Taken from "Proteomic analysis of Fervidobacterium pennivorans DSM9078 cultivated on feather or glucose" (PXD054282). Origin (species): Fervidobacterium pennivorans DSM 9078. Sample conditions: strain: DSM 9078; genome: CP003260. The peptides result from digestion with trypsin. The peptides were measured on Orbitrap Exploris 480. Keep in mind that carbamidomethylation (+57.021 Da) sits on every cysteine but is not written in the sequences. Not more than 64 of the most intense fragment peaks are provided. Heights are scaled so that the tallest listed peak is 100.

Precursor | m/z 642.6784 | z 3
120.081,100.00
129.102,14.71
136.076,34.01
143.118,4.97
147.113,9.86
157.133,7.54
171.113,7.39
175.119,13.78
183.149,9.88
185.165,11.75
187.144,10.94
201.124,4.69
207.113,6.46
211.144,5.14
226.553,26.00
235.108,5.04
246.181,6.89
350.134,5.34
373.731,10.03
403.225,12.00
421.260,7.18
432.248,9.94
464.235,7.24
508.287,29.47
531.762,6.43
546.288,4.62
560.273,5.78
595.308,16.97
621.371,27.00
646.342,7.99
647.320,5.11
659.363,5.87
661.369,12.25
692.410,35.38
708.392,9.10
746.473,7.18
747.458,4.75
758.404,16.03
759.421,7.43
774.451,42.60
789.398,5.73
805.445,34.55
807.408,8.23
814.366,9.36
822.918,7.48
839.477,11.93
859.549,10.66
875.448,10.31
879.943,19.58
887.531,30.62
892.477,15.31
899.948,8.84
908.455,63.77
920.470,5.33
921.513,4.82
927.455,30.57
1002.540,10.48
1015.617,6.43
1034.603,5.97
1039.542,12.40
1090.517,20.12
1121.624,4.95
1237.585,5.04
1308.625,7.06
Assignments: y1 +K = 147.11, y4 +LDG = 432.25, y5 +N = 546.29, y8 +SEI = 875.45, b2 +TV = 201.12, y1-H2O = 129.10, b8-H2O = 807.41
Proposed peptide: TVHAELSSILSEINLDGK, probability 90%
Modified residues: none | Molecular formula: C83H140N22O30 | Calculated mass: 1925.0106 Da | Precursor error: +1.5 ppm | Matched intensity: 7% | Bond coverage: 5 of 17 | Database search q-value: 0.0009 | Protein's organism: Fervidobacterium pennivorans | Precursor neutral mass: 1925.013 Da | Residues the ladder does not order: T1-V2, H3-L10, S11-I13, L15-G17
Looks chimeric with: LGNEERIDYFALSFVR, charge 3, m/z 643.67; its peaks: b2 = 171.11, y1 = 175.12, y4 = 508.29, y5 = 621.37, y6 = 692.41, y7 = 839.48, b8 = 927.46, y8 = 1002.54, b9 = 1090.52, b10 = 1237.59, b11 = 1308.63